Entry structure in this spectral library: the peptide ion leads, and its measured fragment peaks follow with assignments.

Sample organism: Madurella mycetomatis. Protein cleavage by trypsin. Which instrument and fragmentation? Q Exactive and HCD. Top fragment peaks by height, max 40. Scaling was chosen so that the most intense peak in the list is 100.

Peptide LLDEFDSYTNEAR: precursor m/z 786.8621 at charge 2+
175.119 28 y1
199.071 10
199.180 68 a2
201.123 11 internal-LD-CO
213.087 6
217.081 21 internal-DE-CO
221.127 7
227.174 22 b2
229.118 18 internal-LD
244.093 13 internal-NE
245.077 30 internal-DE
246.156 33 y2
277.117 7 internal-EF
284.124 7
294.148 7
342.204 31 b3
343.162 8
343.203 8
345.134 8
358.161 16 internal-LDE
375.200 7 y3
381.177 14
392.146 14 internal-DEF
437.178 7
472.216 8 y4-NH3
489.241 12 y4
590.289 27 y5
753.353 23 y6
840.385 100 y7
955.411 67 y8
1102.474 58 y9
1104.873 7
1110.503 7
1169.506 9
1213.508 13 y10-H2O
1231.525 22 y10
1232.514 23
1329.537 10
1341.252 10
1346.548 52 y11
Match confidence: near certain